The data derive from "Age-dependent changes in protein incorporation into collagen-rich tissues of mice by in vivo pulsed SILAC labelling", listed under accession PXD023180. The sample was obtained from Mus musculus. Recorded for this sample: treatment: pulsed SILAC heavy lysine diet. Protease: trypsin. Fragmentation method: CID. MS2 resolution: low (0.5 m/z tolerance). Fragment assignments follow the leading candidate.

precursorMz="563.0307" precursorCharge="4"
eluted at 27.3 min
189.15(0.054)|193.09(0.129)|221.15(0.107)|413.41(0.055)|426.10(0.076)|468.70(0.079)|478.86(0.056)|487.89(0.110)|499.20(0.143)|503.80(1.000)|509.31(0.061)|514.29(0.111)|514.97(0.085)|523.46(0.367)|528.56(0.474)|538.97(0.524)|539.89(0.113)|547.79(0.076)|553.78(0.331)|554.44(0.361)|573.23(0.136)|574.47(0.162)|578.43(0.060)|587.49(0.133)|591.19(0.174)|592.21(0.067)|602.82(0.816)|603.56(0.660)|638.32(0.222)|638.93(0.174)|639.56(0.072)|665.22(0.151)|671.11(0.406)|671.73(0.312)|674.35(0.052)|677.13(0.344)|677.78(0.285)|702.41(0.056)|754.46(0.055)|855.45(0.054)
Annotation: {"528.56": "y6", "538.97": "y12(2+)", "574.47": "y13(2+) +A", "602.82": "y14(2+) +G", "638.32": "y15(2+) +A", "426.10": "y15(3+)", "702.41": "y17(2+) +GA", "468.70": "y17(3+)", "553.78": "y20(3+) +GPT", "677.13": "y24(3+)", "221.15": "b2 +GY", "591.19": "b6", "487.89": "b11(2+)", "523.46": "b12(2+) +A", "587.49": "b14(2+) +GA", "573.23": "b6-H2O", "578.43": "b14-H2O(2+)", "193.09": "a2", "665.22": "y16-H2O(2+) or y16-NH3(2+)", "592.21": "b6 13C"}
Proposed sequence: GYP(ox)GSIGPTGAAGAP(ox)GPHGSVGPAGK
Confidence in the match: 35%
Close rivals: none found